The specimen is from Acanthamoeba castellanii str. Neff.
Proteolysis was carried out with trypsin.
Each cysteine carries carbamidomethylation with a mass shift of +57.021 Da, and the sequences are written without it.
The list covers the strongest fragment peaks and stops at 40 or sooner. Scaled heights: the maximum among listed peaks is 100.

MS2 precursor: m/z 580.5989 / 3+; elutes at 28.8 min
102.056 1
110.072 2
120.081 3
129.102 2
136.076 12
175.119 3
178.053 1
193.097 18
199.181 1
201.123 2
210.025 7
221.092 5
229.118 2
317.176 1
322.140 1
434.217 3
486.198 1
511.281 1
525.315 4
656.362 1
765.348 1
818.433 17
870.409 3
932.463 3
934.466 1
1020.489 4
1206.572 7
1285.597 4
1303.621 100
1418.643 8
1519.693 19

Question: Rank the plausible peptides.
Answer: GYTDPWSDLRDMQR (prob. 0.99)

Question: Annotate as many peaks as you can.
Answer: 175.119 y1, 434.217 y3, 818.433 y6, 1020.489 y8, 1206.572 y9, 1303.621 y10, 1418.643 y11, 1519.693 y12, 221.092 b2, 322.140 b3, 1285.597 y10-H2O, 193.097 a2, 201.123 int(DL-CO), 229.118 int(DL), 486.198 int(DPWS), 136.076 immonium Y